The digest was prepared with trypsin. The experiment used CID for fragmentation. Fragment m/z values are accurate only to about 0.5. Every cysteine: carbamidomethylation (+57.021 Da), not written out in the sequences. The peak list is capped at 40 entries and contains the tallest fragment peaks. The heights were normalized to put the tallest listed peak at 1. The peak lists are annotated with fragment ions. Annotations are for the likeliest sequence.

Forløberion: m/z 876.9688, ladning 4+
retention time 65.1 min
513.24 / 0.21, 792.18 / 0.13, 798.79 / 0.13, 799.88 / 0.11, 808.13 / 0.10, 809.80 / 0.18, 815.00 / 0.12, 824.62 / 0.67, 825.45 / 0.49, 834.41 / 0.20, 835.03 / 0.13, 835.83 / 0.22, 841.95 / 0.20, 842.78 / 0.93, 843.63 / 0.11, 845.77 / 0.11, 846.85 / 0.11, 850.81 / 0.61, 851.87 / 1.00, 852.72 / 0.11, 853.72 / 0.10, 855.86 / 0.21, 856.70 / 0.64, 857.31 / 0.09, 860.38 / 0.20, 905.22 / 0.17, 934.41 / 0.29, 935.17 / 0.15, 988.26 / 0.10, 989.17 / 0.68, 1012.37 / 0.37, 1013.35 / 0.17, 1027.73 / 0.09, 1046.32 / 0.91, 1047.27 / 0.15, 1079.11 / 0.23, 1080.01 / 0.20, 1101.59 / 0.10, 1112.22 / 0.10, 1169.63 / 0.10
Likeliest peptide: unidentified
Measured neutral mass: 3503.846 Da